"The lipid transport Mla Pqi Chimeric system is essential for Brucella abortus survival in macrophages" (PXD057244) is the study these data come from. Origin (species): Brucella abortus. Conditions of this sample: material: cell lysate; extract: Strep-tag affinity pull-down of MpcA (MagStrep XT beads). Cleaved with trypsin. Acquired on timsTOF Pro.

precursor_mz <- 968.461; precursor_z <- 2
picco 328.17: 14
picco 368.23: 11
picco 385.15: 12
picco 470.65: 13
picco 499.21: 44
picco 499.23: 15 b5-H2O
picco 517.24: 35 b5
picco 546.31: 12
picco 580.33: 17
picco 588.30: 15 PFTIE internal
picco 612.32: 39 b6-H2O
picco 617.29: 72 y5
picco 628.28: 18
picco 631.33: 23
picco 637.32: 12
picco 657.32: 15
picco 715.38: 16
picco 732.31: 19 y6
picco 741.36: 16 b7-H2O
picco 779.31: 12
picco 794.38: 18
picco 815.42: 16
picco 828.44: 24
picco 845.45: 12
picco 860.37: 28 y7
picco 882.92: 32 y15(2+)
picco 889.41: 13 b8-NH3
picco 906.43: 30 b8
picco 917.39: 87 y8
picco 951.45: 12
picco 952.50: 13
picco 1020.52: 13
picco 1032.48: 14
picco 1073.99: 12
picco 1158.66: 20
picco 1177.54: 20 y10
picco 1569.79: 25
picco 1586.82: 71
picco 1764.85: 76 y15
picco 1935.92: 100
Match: GNPFTIEFLGQDPTDER
P(correct): 99%
Other possibilities: nothing close
PTMs: none | Species: Brucella abortus | Measured neutral mass: 1934.907 Da